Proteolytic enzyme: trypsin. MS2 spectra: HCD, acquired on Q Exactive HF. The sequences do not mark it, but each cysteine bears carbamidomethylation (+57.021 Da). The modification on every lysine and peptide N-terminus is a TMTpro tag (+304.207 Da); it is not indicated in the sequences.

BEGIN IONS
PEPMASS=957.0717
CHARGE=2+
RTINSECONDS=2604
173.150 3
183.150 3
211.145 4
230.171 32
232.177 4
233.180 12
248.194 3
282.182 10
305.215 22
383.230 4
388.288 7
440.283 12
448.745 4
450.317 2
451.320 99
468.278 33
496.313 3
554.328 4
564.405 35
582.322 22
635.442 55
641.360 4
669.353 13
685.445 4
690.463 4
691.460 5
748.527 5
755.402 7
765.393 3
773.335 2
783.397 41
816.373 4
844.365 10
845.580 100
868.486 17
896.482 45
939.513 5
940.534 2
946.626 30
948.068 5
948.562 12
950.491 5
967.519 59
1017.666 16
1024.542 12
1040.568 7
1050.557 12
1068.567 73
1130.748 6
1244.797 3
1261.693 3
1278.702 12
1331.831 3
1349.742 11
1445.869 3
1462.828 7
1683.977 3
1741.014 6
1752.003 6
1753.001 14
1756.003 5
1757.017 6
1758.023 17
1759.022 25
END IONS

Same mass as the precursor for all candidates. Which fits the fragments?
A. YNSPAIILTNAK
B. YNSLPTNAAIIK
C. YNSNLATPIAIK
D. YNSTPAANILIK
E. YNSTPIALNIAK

C

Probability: 0.99
Fragment annotation:
  845.580 y5
  451.320 y1
  1068.567 b7
  967.519 b6
  635.442 y3
  896.482 b5
  783.397 b4
  564.405 y2
  468.278 b1
  946.626 y6
  582.322 b2
  305.215 tag ion
  868.486 a5
  1017.666 y7
  669.353 b3
  440.283 a1
  948.562 p-NH3^2
  1278.702 b9
  1050.557 b7-H2O
  1349.742 b10
  282.182 int(PIA)
  1040.568 a7
  755.402 a4
  1462.828 b11
  1130.748 y8
  950.491 b6-NH3
  748.527 y4
  948.068 p-H2O^2
  641.360 a3
  211.145 int(PI)
  554.328 a2
  383.230 int(LATP)
  1445.869 y11
  1331.831 y10
  183.150 int(PI-CO)
  1244.797 y9
  765.393 b4-H2O